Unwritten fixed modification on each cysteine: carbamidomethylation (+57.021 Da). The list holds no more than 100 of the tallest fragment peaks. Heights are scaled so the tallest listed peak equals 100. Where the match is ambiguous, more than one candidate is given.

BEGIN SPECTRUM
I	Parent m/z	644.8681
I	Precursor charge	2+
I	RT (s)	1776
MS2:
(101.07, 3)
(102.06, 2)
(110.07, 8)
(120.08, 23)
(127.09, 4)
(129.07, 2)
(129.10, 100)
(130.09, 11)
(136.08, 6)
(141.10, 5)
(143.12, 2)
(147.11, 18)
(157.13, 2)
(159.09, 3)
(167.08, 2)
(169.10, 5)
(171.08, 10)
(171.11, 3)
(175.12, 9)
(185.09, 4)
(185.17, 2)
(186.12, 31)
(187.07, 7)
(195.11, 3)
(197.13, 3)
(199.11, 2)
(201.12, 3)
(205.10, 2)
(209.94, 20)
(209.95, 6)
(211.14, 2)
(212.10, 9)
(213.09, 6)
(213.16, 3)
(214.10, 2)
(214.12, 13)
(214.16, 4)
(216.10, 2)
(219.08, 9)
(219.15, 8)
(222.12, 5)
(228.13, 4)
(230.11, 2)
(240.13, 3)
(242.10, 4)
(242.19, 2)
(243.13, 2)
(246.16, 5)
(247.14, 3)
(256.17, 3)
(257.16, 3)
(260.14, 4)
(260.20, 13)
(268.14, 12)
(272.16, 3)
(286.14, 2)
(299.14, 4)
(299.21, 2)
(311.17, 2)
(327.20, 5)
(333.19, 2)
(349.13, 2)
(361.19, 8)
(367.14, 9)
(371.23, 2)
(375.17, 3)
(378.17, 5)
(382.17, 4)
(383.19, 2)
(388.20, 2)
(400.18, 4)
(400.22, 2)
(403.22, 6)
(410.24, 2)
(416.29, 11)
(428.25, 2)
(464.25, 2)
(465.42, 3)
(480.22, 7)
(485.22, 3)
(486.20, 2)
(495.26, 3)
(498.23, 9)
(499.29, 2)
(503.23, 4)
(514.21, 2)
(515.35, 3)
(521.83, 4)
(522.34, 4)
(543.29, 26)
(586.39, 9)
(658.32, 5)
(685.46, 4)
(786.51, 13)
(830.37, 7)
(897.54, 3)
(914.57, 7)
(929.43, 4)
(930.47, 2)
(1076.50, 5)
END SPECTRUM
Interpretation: DMKQTVAVGVIK
Probability: 99%
Modified residues: none; Chemical formula: C56H101N15O17S; Error: -0.3 ppm; Bond coverage: 10 of 11; Neutral mass: 1287.722 Da; Residues the ladder does not order: D1-M2
Matched peaks: 147.11 = y1, 260.20 = y2, 416.29 = y4, 515.35 = y5, 586.39 = y6, 685.46 = y7, 786.51 = y8, 914.57 = y9, 521.83 = y10^2+, 375.17 = b3, 503.23 = b4, 930.47 = b9, 129.10 = y1-18, 130.09 = y1-17, 242.19 = y2-18, 897.54 = y9-17, 485.22 = b4-18, 486.20 = b4-17, 219.08 = a2, 101.07 = imm Q, 522.34 = y10^2+ 13C

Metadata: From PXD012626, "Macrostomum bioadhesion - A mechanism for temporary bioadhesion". Organism(s): Macrostomum lignano. Experimental condition: strain: DV1. enzyme=trypsin. The measurements used Q Exactive as the mass spectrometer and HCD for fragmentation.